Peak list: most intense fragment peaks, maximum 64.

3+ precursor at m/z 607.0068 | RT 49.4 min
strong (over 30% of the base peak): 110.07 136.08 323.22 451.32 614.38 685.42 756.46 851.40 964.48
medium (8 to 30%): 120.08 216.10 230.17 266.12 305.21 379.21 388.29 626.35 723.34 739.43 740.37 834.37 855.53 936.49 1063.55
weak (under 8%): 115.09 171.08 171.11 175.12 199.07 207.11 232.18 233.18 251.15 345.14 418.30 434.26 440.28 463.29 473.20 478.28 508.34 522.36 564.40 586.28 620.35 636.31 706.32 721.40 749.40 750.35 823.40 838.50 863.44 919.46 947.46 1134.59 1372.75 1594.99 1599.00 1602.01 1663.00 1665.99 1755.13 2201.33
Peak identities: imm(H) 110.07, imm(Y) 136.08, internal-VA 171.11, b2-NH3 199.07, b2 216.10, internal-IH 251.15, internal-HQ 266.12, cleaved tag 305.21, b3 345.14, internal-QIH 379.21, y1 451.32, b4 473.20, internal-HQLV 478.28, b5 586.28, y2 614.38, y3 685.42, b6-NH3 706.32, b6 723.34, y4-NH3 739.43, y4 756.46, a7 823.40, b7-NH3 834.37, y5-NH3 838.50, b7 851.40, y5 855.53, a8 936.49, b8-NH3 947.46, b8 964.48, b9 1063.55, b10 1134.59
Ranking:
1. TNEQIHQLVAAYK(tmtpro) (confidence 0.99)
Share of listed intensity explained: 73% | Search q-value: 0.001 | Measured neutral mass: 1817.999 Da | Order not shown by the fragments: T1-N2

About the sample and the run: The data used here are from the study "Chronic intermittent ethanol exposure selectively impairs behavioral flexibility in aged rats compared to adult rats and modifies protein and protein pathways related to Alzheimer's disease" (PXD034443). Biological source: Rattus norvegicus. Sample conditions: material: hippocampus; time: young adult (8 weeks old at start); tmt mix: ethanol gavage and water gavage rats; fraction: 24. The proteins underwent trypsin digestion. Tandem mass spectra were obtained on Q Exactive HF.